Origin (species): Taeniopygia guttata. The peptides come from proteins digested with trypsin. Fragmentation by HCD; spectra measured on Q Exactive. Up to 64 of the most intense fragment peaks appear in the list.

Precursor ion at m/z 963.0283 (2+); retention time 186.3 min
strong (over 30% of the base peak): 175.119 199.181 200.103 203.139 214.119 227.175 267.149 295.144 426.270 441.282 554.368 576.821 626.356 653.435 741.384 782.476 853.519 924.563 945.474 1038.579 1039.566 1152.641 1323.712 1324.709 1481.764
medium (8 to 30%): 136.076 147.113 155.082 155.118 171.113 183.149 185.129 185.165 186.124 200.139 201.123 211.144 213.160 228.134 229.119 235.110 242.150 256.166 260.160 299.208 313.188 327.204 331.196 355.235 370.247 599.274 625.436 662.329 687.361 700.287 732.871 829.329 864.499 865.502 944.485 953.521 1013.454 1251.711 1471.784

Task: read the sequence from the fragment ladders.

The precursor ion (m/z 963.0283, charge 2+) has a neutral mass of 1924.042 Da.

Reading the y ions from the C-terminus, with water plus a proton (19.018) as the start:
y2 203.139: +184.121 = possibly A + L/I (order not shown)
y3 260.160: +57.021 = G
y4 331.196: +71.036 = A
Mass difference, last y ion to MH+: 1593.85 = a gap, not read here

Beginning at a proton (1.007), read the b ions from the N-terminus:
b 299.208: +298.201 = a gap, not read here
b 370.247: +71.039 = A
b 441.282: +71.035 = A
b 554.368: +113.086 = L/I
b 653.435: +99.067 = V
b 782.476: +129.041 = E
b 853.519: +71.043 = A
b 924.563: +71.044 = A
b 1152.641: +228.078 = possibly M + P, or N + N (order not shown)
b 1251.711: +99.070 = V
b 1481.764: +230.053 = tentatively D + D

Joining the ladders at b 1481.764 and y 331.196: 113.10 = L/I

What the steps support is [298.201]AALVEAA[228.078]V[230.053]LAG[184.121]; they leave the rest open. Leu and Ile weigh the same, so both are written L.

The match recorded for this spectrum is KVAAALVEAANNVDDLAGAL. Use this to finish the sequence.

Gap 298.201 -> KVA (298.200)
Gap 228.078 -> NN (228.086)
Gap 230.053 -> DD (230.054)
Gap 184.121 -> AL (184.121)
Whole peptide: calculated 1924.027 Da, measured 1924.042.

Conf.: 90%
Fragment assignments: y2-H2O at 185.129; internal-AGA at 200.103; y2 at 203.139; b2-NH3 at 211.144; internal-AAA at 214.119; y3-H2O at 242.150; internal-AAL at 256.166; y3 at 260.160; b3 at 299.208; y4-H2O at 313.188; internal-AAAL at 327.204; y4 at 331.196; internal-AALV at 355.235; b4 at 370.247; b5 at 441.282; b6 at 554.368; b12++ at 576.821; a7 at 625.436; b13++ at 626.356; b7 at 653.435; b15-NH3++ at 732.871; b15++ at 741.384; b8 at 782.476; b9 at 853.519; b10 at 924.563; b11 at 1038.579; b12 at 1152.641; b13 at 1251.711; b15 at 1481.764